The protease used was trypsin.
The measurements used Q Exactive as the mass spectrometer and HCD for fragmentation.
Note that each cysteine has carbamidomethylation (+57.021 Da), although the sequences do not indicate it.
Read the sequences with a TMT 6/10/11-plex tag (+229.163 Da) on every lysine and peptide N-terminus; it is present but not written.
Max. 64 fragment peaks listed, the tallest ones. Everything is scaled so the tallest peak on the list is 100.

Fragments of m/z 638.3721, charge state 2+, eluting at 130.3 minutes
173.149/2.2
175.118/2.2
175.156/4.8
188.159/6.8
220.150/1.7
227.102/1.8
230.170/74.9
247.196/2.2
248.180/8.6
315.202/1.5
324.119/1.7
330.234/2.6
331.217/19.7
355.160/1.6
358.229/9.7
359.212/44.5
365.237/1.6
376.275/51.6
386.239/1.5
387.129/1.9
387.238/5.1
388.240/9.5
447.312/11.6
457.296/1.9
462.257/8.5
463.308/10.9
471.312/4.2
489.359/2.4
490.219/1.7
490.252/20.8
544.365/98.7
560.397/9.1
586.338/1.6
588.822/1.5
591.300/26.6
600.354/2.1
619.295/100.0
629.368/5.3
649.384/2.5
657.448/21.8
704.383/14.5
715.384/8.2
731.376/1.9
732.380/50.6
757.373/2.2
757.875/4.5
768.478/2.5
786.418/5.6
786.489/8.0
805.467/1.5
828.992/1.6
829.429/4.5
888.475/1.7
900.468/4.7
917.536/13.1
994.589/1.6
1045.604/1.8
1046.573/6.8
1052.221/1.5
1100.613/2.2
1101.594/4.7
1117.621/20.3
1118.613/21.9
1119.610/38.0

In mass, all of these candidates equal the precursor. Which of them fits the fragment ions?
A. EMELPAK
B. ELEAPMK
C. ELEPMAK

A; EMELPAK.

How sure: 0.99
Fragment annotation:
- 230.170: whole tag
- 331.217: a1
- 359.212: b1
- 376.275: y1
- 447.312: y2
- 462.257: a2
- 490.252: b2
- 544.365: y3
- 591.300: a3
- 619.295: b3
- 629.368: parent-H2O 2+
- 657.448: y4
- 704.383: a4
- 732.380: b4
- 768.478: y5-H2O
- 786.489: y5
- 829.429: b5
- 900.468: b6
- 917.536: y6